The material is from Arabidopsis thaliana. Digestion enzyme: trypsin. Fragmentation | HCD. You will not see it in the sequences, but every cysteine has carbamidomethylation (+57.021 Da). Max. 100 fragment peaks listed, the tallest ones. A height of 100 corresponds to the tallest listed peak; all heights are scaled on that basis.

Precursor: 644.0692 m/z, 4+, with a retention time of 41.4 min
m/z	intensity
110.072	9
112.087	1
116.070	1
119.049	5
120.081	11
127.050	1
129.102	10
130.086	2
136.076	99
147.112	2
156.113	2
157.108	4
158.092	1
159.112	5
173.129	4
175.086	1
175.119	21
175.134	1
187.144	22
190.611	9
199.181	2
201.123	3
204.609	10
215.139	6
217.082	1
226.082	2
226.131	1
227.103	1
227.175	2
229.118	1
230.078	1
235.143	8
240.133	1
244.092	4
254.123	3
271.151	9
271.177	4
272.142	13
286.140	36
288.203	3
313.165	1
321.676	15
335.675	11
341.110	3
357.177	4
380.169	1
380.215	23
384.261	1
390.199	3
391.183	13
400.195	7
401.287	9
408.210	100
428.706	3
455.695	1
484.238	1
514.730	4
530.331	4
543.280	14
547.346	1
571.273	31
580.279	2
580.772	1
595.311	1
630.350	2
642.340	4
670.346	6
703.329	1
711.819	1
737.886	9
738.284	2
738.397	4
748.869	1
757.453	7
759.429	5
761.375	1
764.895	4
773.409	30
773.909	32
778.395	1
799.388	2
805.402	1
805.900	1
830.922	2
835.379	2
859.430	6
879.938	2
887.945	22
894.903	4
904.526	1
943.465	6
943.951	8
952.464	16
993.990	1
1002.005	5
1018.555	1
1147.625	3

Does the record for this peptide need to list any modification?
No, none.

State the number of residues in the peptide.
Residues: 22.

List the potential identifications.
RNHYVEGGDAGNRENFINELIR
ID confidence: 0.99
Other possibilities: -

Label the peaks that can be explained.
175.119 = y1 +R; 288.203 = y2 +I; 401.287 = y3 +L; 530.331 = y4 +E; 757.453 = y6 +IN; 904.526 = y7 +F; 737.886 = y12^2; 773.409 = y13^2 +A; 830.922 = y14^2 +D; 859.430 = y15^2 +G; 887.945 = y16^2 +G; 952.464 = y17^2 +E; 1002.005 = y18^2 +V; 271.151 = b2 +RN; 408.210 = b3 +H; 204.609 = b3^2; 571.273 = b4 +Y; 286.140 = b4^2; 670.346 = b5 +V; 335.675 = b5^2; 799.388 = b6 +E; 400.195 = b6^2; 428.706 = b7^2 +G; 514.730 = b9^2 +GD; 835.379 = b15^2; 157.108 = y1-H2O; 158.092 = y1-NH3; 271.177 = y2-NH3; 384.261 = y3-NH3; 764.895 = y13-NH3^2; 943.465 = y17-H2O^2; 943.951 = y17-NH3^2; 254.123 = b2-NH3; 390.199 = b3-H2O; 391.183 = b3-NH3; 380.215 = a3; 543.280 = a4; 199.181 = int(LI-CO); 201.123 = int(VE-CO); 226.082 = int(EN-H2O); 227.175 = int(LI); 229.118 = int(VE); 230.078 = int(GGD); 244.092 = int(EN); 357.177 = int(INE); 110.072 = imm. H; 112.087 = imm. R-NH3; 120.081 = imm. F; 136.076 = imm. Y; 773.909 = y13^2+i

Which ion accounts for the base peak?
That peak, m/z 408.210, is b3: the first 3 residues (RNH), charge 1+.